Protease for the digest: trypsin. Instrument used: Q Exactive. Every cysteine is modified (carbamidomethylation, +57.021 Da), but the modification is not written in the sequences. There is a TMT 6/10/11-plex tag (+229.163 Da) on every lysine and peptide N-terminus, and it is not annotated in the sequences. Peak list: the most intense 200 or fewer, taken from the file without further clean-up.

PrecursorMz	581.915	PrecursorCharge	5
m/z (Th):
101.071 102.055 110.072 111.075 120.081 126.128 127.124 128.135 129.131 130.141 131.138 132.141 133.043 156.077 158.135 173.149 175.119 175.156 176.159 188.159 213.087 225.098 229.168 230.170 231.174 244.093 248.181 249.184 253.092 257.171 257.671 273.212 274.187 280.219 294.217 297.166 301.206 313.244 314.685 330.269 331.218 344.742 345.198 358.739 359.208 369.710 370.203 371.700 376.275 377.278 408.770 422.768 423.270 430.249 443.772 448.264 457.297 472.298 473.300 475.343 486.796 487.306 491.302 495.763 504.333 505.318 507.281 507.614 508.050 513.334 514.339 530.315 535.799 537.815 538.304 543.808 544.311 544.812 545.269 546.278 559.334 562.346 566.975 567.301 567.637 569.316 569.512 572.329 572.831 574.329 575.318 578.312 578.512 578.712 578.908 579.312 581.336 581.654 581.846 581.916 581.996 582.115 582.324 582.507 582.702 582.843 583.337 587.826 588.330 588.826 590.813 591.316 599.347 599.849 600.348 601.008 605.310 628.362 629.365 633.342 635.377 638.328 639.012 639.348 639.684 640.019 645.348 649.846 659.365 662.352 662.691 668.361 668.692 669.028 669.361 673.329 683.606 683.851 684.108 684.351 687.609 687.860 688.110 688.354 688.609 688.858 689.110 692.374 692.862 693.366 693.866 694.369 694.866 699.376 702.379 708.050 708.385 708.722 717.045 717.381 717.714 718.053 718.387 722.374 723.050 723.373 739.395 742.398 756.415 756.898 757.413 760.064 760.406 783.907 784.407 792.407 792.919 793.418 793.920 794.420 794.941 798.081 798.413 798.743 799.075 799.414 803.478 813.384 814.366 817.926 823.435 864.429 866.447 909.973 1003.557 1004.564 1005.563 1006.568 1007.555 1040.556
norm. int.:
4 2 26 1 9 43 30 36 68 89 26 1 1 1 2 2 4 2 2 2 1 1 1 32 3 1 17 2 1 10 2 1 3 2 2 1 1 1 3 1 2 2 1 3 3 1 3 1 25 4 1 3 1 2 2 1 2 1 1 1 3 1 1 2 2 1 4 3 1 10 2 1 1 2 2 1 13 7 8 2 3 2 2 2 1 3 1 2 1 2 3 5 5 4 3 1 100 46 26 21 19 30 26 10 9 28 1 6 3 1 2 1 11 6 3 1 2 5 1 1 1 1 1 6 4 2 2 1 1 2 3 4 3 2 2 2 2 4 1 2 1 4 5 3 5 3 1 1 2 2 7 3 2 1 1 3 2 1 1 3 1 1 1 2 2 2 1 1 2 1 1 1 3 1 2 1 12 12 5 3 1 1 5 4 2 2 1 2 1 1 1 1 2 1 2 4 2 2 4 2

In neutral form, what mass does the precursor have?
Mass (neutral) 2904.539 Da, computed as (m/z − 1.00728) × 5.

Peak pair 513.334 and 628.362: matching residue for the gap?
The gap comes to 115.028. The residue that fits is aspartate (D), residue mass 115.027.

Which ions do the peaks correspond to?
101.071,imm(Q)
102.055,imm(E)
110.072,imm(H)
111.075,imm(H) isotope
120.081,imm(F)
126.128,tag reporter
127.124,tag reporter
128.135,tag reporter
129.131,tag reporter
130.141,tag reporter
131.138,tag reporter
132.141,tag reporter isotope
213.087,int. PD
225.098,int. DH-CO
230.170,cleaved tag
231.174,cleaved tag isotope
244.093,int. QD
253.092,int. DH
257.171,y2 2+
257.671,y2 2+ isotope
294.217,b1 2+
314.685,y3 2+
358.739,b2 2+
369.710,y4-H2O 2+
370.203,y4-NH3 2+
376.275,y1
377.278,y1 isotope
422.768,b3 2+
423.270,b3 2+ isotope
486.796,b4 2+
495.763,y6 2+
507.281,y9 3+
507.614,y9 3+ isotope
513.334,y2
514.339,y2 isotope
530.315,int. DGK
535.799,b5-NH3 2+
544.311,b5 2+
544.812,b5 2+ isotope
578.312,precursor-H2O 5+
578.512,precursor-NH3 5+
578.712,precursor-NH3 5+ isotope
578.908,precursor-NH3 5+ 2nd isotope
581.916,precursor 5+
582.115,precursor 5+ isotope
587.826,b6 2+
588.330,b6 2+ isotope
588.826,b6 2+ 2nd isotope
601.008,b10 3+
628.362,y3
629.365,y3 isotope
639.348,b11 3+
639.684,b11 3+ isotope
640.019,b11 3+ 2nd isotope
668.361,b12 3+
668.692,b12 3+ isotope
669.028,b12 3+ 2nd isotope
669.361,b12 3+ 3rd isotope
693.866,b8 2+
694.369,b8 2+ isotope
694.866,b8 2+ 2nd isotope
717.381,b13 3+
717.714,b13 3+ isotope
718.053,b13 3+ 2nd isotope
718.387,b13 3+ 3rd isotope
722.374,b9 2+
739.395,y4-NH3
756.415,y4
757.413,y4 isotope
760.064,b14 3+
798.413,b15 3+
798.743,b15 3+ isotope
799.075,b15 3+ 2nd isotope
799.414,b15 3+ 3rd isotope
817.926,y10 2+
866.447,y11 2+
909.973,y12 2+

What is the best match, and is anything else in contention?
KEQQDSPDGKDSFQDHK [secure]

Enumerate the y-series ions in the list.
y1, y2, y3, y4, y6, y9, y10, y11 and y12.

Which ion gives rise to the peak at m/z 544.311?
m/z 544.311 is identified as b5 2+, representing the first 5 residues (KEQQD), charge 2+.

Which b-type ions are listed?
b1, b2, b3, b4, b5, b6, b8, b9, b10, b11, b12, b13, b14 and b15.

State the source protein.
Alpha-2-antiplasmin (SERPINF2, P28800), residues 446 to 462.